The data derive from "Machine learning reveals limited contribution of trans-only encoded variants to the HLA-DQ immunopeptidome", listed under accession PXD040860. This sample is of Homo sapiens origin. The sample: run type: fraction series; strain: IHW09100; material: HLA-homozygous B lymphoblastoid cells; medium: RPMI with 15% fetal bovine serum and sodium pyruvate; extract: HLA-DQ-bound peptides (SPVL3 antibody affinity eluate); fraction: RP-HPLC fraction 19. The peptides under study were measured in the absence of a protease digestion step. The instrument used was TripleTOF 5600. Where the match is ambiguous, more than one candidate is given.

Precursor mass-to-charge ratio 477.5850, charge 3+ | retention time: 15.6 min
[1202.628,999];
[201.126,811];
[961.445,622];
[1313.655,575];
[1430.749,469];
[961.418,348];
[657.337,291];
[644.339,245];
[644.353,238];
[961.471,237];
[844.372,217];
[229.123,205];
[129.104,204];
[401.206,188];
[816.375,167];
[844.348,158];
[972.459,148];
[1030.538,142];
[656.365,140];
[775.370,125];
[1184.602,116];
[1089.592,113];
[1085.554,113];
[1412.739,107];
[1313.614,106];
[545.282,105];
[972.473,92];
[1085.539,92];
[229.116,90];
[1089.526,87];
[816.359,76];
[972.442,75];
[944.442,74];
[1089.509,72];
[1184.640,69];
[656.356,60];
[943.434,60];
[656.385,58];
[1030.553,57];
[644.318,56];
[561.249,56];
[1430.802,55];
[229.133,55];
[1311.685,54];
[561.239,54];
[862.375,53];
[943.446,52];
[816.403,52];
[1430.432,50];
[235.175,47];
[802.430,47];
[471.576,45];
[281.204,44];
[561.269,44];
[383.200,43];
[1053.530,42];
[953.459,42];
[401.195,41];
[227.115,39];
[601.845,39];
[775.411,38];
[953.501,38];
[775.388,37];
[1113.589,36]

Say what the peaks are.
m/z 201.13: a2
m/z 229.12: b2
m/z 383.20: y4-H2O
m/z 401.21: y4
m/z 471.58: precursor-H2O+++
m/z 545.28: y10++
m/z 644.34: y6
m/z 656.37: b6
m/z 657.34: b12++
m/z 775.37: y7
m/z 943.43: y9-H2O
m/z 961.45: y9
m/z 1030.54: b9
m/z 1089.53: y10
m/z 1184.60: b11
m/z 1202.63: y11
m/z 1313.66: b12
m/z 1430.75: precursor

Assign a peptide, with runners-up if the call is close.
DIIKGEMSRPGEV, 99%

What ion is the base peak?
Ion: y11. m/z: 1202.628. Corresponds to the last 11 residues (IKGEMSRPGEV), charge 1+.

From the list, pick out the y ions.
y4, y6, y7, y9, y10 and y11.

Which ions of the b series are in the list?
b2, b6, b9, b11 and b12.